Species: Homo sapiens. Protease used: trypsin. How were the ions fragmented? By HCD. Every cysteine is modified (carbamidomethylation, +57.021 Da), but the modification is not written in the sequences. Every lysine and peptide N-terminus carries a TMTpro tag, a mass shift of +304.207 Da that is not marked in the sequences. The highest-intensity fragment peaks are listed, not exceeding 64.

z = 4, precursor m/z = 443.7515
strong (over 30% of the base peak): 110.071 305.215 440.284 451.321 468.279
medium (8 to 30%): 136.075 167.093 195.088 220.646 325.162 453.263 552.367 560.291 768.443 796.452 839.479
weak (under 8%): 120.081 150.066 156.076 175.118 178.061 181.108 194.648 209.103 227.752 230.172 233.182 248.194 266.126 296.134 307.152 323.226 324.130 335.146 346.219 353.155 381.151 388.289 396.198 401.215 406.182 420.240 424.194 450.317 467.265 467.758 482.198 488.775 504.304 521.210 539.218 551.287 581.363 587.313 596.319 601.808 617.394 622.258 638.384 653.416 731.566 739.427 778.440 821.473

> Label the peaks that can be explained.
451.321 [y1], 552.367 [y2], 653.416 [y3], 768.443 [y4], 839.479 [y5], 420.240 [y5^2], 488.775 [y6^2], 596.319 [y9^2], 468.279 [b1], 581.363 [b2], 638.384 [b3], 739.427 [b4], 796.452 [b5], 467.265 [b6^2], 560.291 [b8^2], 821.473 [y5-H2O], 587.313 [y9-H2O^2], 778.440 [b5-H2O], 551.287 [b8-H2O^2], 601.808 [b9-H2O^2], 440.284 [a1], 167.093 [int(GH-CO)], 181.108 [int(HA-CO)], 195.088 [int(GH)], 209.103 [int(HA)], 266.126 [int(GHA)], 296.134 [int(TGH)], 324.130 [int(HAD)], 353.155 [int(GTGH)], 381.151 [int(GHAD)], 110.071 [imm. H], 136.075 [imm. Y], 305.215 [tag ion]

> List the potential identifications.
{"YIGTGHADTTK": "99%"}